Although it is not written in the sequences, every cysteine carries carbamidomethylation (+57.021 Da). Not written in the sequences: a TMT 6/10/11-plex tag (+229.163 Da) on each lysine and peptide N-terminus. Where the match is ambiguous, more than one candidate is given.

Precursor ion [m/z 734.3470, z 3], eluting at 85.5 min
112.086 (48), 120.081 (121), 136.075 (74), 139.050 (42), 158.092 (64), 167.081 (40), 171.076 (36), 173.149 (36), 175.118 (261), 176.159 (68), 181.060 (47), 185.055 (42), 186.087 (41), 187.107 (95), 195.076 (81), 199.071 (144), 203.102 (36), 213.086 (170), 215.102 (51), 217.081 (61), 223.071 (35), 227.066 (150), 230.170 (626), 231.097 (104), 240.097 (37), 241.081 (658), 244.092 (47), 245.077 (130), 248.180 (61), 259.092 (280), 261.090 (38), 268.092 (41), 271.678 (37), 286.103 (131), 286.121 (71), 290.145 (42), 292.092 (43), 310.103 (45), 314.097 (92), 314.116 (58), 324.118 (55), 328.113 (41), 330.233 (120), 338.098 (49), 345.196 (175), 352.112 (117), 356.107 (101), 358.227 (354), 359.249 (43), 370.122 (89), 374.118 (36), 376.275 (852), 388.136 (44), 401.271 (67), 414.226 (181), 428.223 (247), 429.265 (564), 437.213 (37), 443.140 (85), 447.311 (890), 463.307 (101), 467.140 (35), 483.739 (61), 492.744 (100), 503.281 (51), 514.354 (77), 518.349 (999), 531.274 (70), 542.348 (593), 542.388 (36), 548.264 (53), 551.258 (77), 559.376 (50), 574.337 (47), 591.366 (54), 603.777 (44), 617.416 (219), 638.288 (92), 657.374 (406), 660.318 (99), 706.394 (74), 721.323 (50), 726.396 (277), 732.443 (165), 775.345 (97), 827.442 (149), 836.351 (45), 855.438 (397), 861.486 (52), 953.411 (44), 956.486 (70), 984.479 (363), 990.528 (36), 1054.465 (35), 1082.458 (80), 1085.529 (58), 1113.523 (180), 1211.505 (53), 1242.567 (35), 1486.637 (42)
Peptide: QALDS(+79.97)EEEEEDVAAK
Reliability: 99%
Monoisotopic mass: 2200.0190 Da
Matched intensity: 67%
Cleavages seen: 13 of 14
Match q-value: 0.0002
From protein: Reticulophagy regulator 2 (RETREG2, Q8NC44)
Organism: Homo sapiens
Measured neutral mass: 2200.019 Da
Order not shown by the fragments: S5-E6
Ions assigned:
- int. DV-CO, 187.11
- int. DV, 215.10
- int. ED-CO, 217.08
- int. ED-H2O, 227.07
- cleaved tag, 230.17
- int. EE-CO, 231.10
- int. EE-H2O, 241.08
- int. ED, 245.08
- int. EE, 259.09
- a1, 330.23
- int. EED-H2O, 356.11
- b1, 358.23
- y1-NH3, 359.25
- int. EEE-H2O, 370.12
- int. EED, 374.12
- y1, 376.28
- int. EEE, 388.14
- a2, 401.27
- b2, 429.27
- y2, 447.31
- a3, 514.35
- y3, 518.35
- b3, 542.35
- y4, 617.42
- b4, 657.37
- b5-H3PO4, 726.40
- y5, 732.44
- b6-H3PO4, 855.44
- y6, 861.49
- b6, 953.41
- b7-H3PO4, 984.48
- y7, 990.53
- a7, 1054.47
- b7, 1082.46
- b8-H3PO4, 1113.52
- b8, 1211.51
- b9-H3PO4, 1242.57
- b11-H3PO4, 1486.64

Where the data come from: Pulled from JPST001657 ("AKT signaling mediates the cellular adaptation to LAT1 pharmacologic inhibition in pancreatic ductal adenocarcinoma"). Source organism: Homo sapiens. Enzymatic digestion was performed using trypsin. Acquisition was done on Q Exactive.